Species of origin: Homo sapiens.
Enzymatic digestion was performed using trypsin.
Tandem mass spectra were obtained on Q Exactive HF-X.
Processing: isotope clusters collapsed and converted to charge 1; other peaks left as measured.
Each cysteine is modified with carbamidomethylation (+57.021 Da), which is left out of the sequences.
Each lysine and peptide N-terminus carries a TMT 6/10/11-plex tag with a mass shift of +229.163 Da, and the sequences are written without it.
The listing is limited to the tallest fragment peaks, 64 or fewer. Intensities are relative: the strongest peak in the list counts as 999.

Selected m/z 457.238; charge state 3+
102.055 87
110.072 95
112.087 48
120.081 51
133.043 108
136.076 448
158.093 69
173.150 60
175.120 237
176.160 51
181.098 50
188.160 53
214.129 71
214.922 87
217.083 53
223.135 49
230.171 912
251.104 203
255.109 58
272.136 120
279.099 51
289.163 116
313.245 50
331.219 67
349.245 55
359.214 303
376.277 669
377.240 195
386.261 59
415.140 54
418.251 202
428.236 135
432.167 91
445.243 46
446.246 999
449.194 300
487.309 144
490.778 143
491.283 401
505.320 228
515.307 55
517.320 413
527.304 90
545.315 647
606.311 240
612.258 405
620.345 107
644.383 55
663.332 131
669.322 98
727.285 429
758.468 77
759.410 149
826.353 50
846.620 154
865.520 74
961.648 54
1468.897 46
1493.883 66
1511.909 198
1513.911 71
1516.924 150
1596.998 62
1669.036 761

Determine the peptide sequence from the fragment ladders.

The neutral mass of the precursor (m/z 457.238, 3+) is 1368.692 Da.

y-ion series, C-terminus onward, starting at 19.018 (water plus a proton):
y1 376.277: +357.259 = K(+229.16)
y2 505.320: +129.043 = E
y3 620.345: +115.025 = D
Subtract the last y ion from the whole peptide (MH+): 749.35 = an unassigned stretch

b ladder, starting at 1.007 for a proton, read from the N-terminus:
b1 377.240: +376.233 = F with the terminal +229.16
b2 491.283: +114.043 = N
b3 606.311: +115.028 = D
b4 663.332: +57.021 = G

Between the cleavages of b 663.332 and y 620.345, by the precursor mass: 87.03 = S

Match = FNDGSDEK, mass (calc.) = 1368.693 Da.

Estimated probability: 0.99
Identified fragments: 102.055 [immonium E], 120.081 [immonium F], 230.171 [whole tag], 349.245 [a(1)], 376.277 [y(1)], 377.240 [b(1)], 487.309 [y(2)-H2O], 491.283 [b(2)], 505.320 [y(2)], 606.311 [b(3)], 620.345 [y(3)], 663.332 [b(4)]